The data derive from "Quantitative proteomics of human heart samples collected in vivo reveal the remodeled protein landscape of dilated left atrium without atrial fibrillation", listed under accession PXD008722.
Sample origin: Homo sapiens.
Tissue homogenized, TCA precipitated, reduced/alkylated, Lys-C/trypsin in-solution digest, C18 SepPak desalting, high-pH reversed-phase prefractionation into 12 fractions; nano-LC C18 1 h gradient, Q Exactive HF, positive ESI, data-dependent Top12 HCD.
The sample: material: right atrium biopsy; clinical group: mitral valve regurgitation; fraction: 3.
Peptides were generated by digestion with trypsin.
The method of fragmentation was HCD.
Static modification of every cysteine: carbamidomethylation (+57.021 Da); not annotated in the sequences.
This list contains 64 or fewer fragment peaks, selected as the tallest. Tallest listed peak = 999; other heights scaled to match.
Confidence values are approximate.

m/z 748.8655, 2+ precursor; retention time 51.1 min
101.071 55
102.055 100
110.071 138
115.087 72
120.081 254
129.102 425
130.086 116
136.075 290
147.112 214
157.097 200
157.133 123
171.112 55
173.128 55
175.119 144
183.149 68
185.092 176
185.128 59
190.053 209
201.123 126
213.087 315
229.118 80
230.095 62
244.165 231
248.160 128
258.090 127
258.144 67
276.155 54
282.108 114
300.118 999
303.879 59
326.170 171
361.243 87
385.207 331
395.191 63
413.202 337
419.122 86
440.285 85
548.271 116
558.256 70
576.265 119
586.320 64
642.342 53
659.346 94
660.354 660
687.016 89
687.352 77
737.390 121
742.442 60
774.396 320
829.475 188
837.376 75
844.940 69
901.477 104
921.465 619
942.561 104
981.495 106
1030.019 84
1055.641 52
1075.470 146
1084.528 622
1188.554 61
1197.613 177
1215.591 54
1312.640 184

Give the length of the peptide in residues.
13 residues long.

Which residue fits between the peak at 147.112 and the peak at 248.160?
A gap of 101.048 fits threonine (T), residue mass 101.048.

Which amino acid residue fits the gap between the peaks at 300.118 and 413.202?
That is a gap of 113.084, so it matches leucine or isoleucine (L/I) (residue mass 113.084).

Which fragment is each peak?
y1 +K at 147.112, y2 +T at 248.160, y3 +I at 361.243, y6 +PSD at 660.354, y7 +N at 774.396, y8 +F at 921.465, y9 +Y at 1084.528, y10 +L at 1197.613, y11 +D at 1312.640, b2 +SP at 185.092, b3 +D at 300.118, b4 +L at 413.202, b5 +Y at 576.265, b7 +FN at 837.376, y1-H2O at 129.102, y1-NH3 at 130.086, y6-H2O at 642.342, b3-H2O at 282.108, b4-H2O at 395.191, b5-H2O at 558.256, a2 at 157.097, a4 at 385.207, a5 at 548.271, internal DL-CO at 201.123, internal PD at 213.087, internal DL at 229.118, internal PDL at 326.170, immonium F at 120.081, immonium Y at 136.075

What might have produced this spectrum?
- SPDLYFNPSDITK [0.99]

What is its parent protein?
Isoform 6 of Titin (TTN, Q8WZ42-6), residues 5002 to 5014.